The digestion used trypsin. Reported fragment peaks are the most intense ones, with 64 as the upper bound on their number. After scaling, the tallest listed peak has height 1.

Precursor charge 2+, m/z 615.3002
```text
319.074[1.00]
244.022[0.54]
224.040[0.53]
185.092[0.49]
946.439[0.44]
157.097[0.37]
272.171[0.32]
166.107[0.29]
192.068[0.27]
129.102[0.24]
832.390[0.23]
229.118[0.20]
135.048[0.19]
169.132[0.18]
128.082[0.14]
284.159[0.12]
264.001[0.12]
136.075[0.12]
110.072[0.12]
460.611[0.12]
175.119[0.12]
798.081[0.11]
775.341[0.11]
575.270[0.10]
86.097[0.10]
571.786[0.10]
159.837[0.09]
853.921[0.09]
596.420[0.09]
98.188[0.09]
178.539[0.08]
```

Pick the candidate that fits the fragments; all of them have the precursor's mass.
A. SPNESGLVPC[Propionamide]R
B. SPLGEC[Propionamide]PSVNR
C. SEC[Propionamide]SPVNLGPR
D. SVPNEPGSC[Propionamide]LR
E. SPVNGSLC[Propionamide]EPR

Pick E, SPVNGSLC[Propionamide]EPR.

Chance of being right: 99%
Explained peaks:
m/z 86.097: imm L/I
m/z 157.097: a2
m/z 175.119: y1
m/z 185.092: b2
m/z 272.171: y2
m/z 284.159: b3
m/z 571.786: y10 2+
m/z 575.270: y4
m/z 832.390: y7
m/z 946.439: y8